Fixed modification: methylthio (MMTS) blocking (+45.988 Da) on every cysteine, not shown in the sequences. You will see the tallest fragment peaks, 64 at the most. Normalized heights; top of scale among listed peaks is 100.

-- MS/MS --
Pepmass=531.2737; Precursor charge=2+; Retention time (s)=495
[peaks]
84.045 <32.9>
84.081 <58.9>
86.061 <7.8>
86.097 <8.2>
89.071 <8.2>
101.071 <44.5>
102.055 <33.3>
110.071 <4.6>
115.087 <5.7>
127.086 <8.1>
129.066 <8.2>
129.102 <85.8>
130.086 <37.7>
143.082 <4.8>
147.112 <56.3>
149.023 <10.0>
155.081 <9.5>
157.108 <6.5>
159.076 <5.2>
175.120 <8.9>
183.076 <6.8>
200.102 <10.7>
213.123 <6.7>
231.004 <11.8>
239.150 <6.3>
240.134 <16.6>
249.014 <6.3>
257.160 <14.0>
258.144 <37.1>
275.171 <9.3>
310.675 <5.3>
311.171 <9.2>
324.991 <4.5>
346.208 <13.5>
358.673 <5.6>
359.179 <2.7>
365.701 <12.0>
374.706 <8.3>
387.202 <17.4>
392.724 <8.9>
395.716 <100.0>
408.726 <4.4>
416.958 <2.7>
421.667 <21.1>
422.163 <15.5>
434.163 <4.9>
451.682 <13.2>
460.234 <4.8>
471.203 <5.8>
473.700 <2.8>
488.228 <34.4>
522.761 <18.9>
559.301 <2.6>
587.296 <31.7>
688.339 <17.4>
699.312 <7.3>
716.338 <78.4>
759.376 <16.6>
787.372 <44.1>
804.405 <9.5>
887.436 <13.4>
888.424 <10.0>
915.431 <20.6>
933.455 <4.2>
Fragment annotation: {"84.045": "immonium E-H2O", "84.081": "immonium K-NH3", "101.071": "immonium Q", "102.055": "immonium E", "129.102": "y1-H2O", "130.086": "y1-NH3", "147.112": "y1", "257.160": "y2-H2O", "258.144": "y2-NH3", "275.171": "y2", "346.208": "y3", "358.673": "b6++", "460.234": "a4", "471.203": "b4-NH3", "488.228": "b4", "522.761": "precursor-NH3++", "559.301": "a5", "587.296": "b5", "688.339": "a6", "699.312": "b6-NH3", "716.338": "b6", "759.376": "a7", "787.372": "b7", "887.436": "a8", "915.431": "b8"}
Likeliest peptide: RMAEVEAQK - very high
PTMs: none; Formula: C43H76N14O15S; Monoisotopic mass: 1060.5335 Da; Matched intensity: 63%; Bond coverage: 5 of 8; Source protein: Targeting protein for Xklp2 (TPX2, Q9ULW0); Species: Homo sapiens; Neutral mass: 1060.533 Da; Order not fixed by the main ion series: R1-E4

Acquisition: This sample is of Homo sapiens origin. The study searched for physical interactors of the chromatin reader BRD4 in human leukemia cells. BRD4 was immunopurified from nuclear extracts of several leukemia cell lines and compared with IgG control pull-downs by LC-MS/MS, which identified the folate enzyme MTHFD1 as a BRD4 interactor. Sample conditions: material: nuclear extract of leukemia cells; treatment: IgG control pull-down; extract: BRD4 immunopurification, on-bead digest. The protease here was trypsin. MS2 spectra: HCD, acquired on Q Exactive.